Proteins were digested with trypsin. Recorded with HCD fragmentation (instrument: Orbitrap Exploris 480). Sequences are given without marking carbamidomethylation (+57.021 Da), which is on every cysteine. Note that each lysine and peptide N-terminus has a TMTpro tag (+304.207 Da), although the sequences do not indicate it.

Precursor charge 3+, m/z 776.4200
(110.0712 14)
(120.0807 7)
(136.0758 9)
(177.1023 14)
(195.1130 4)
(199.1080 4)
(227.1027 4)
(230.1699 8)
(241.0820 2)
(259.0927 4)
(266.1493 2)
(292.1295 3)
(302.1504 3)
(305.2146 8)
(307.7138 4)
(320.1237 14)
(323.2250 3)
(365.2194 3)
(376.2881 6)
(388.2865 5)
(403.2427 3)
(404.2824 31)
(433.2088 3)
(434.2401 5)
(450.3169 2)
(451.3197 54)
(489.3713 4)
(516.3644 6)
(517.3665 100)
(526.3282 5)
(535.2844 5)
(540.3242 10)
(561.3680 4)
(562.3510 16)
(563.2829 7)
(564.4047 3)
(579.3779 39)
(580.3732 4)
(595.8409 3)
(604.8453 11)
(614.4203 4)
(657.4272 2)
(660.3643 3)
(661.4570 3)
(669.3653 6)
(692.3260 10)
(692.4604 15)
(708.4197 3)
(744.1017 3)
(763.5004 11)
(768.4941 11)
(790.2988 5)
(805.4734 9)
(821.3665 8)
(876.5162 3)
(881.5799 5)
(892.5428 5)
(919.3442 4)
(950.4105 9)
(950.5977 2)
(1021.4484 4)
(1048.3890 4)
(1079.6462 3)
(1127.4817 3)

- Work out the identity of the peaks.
  451.3197 → y_1 +K
579.3779 → y_2 +Q
692.4604 → y_3 +L
763.5004 → y_4 +A
892.5428 → y_5 +E
404.2824 → b_1 +V
517.3665 → b_2 +I
614.4203 → b_3 +P
768.4941 → b_5 +PG
881.5799 → b_6 +L
561.3680 → y_2-18
562.3510 → y_2-17
950.5977 → b_7-98
1079.6462 → b_8-98
376.2881 → a_1
489.3713 → a_2
195.1130 → PP internal
241.0820 → EE-18 internal
259.0927 → EE internal
365.2194 → IPPG internal
305.2146 → whole tag

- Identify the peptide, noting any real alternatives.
  VIPPGLS(ph)EEEEALQK (99%)

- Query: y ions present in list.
  y1, y2, y3, y4 and y5.

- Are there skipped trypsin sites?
  The peptide contains none.

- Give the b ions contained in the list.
  b1, b2, b3, b5 and b6.